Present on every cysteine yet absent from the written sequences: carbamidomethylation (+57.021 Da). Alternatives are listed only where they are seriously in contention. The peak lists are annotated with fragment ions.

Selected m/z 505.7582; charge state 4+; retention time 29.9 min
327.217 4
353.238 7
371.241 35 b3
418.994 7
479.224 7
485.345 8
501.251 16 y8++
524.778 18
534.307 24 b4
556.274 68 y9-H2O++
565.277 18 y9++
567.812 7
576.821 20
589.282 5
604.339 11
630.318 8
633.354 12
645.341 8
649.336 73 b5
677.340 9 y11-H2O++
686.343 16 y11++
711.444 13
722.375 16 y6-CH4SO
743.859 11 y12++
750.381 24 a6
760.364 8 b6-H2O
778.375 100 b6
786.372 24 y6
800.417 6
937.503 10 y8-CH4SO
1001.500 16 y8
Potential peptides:
1) RLTYDEIQSKTYM[Oxidation]EVK: probable
Modified residues: oxidation on M13; Formula: C88H142N22O30S; Calculated mass: 2018.9983 Da; Precursor error: +2.7 ppm; Matched intensity: 77%; Cleavages seen: 7 of 15; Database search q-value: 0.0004; Precursor neutral mass: 2019.004 Da; Order taken from the database: R1-T3, S9-K10, T11-K16

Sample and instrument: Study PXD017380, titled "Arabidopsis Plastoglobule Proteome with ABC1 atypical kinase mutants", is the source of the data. Source species: Arabidopsis thaliana. Sample details: strain: Col-0; time: 2.5 weeks growth; medium: soil, 16 hour photoperiod. The digesting enzyme was trypsin. MS instrument: Q Exactive.